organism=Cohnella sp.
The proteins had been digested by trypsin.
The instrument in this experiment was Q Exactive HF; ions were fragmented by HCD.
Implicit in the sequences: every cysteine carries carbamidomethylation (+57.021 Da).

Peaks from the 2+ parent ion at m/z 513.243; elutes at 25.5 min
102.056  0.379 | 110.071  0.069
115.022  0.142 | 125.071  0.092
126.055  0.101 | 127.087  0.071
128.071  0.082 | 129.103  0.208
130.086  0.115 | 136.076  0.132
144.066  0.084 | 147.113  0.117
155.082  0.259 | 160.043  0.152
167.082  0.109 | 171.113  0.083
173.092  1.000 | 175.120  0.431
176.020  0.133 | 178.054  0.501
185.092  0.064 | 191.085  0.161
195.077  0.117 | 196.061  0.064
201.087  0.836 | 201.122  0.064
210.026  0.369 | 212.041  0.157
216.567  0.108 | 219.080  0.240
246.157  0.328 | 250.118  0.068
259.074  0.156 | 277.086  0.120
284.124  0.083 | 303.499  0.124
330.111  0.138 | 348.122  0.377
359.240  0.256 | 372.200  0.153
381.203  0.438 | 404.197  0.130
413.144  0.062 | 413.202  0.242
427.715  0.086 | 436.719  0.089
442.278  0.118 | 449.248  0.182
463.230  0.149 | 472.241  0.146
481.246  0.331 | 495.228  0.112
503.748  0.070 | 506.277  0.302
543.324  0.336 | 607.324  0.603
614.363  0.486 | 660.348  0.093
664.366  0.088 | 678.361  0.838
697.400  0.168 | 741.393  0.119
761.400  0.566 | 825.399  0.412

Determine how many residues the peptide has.
It has 9 residues.

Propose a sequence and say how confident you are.
AEM(+15.99)ATM(+15.99)IAR
Match probability: 98%

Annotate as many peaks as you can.
m/z 102.056: Imm-E
m/z 173.092: a2
m/z 175.120: y1
m/z 191.085: int(M(+15.99)A-CO)
m/z 201.087: b2
m/z 219.080: int(M(+15.99)A)
m/z 246.157: y2
m/z 259.074: int(EM(+15.99)-H2O)
m/z 277.086: int(EM(+15.99))
m/z 284.124: b3-CH4SO
m/z 330.111: b3-H2O
m/z 348.122: b3
m/z 359.240: y3
m/z 381.203: y7-CH4SO^2+
m/z 404.197: y7-H2O^2+
m/z 413.202: y7^2+
m/z 442.278: y4-CH4SO
m/z 481.246: parent-CH4SO^2+
m/z 506.277: y4
m/z 543.324: y5-CH4SO
m/z 607.324: y5
m/z 614.363: y6-CH4SO
m/z 660.348: y6-H2O
m/z 678.361: y6
m/z 761.400: y7-CH4SO
m/z 825.399: y7